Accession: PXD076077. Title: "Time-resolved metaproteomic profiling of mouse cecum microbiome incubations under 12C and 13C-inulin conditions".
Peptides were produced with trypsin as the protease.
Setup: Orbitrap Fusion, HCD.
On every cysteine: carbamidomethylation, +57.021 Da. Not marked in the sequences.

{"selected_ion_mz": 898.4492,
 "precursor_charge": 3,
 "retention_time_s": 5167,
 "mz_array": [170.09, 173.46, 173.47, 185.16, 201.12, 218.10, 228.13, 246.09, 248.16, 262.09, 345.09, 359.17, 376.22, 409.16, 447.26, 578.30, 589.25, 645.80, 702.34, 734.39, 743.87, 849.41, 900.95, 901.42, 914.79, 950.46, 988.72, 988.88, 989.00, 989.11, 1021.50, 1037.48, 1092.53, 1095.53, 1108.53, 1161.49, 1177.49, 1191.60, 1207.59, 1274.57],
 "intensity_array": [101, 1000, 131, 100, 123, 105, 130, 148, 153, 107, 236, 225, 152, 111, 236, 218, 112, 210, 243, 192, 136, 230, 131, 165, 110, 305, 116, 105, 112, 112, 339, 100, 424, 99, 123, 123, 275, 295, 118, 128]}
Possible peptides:
1. NMITGAAQM[Oxidation]DGAILVVAATDGVMAQTK, 0.95
Monoisotopic mass: 2692.3234 Da
Mass error: +0.9 ppm
Intensity explained: 44%
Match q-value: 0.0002
Order not shown by the fragments: N1-M2, T4-A12, I13-V15, G21-V22, T26-K27
Assignments: a2 at 218.10, b2 at 246.09, y2 at 248.16, b3 at 359.17, y3 at 376.22, y4 at 447.26, y5 at 578.30, y7 at 734.39, y8 at 849.41, y9 at 950.46, y10 at 1021.50, y11 at 1092.53, b12 at 1177.49, y12 at 1191.60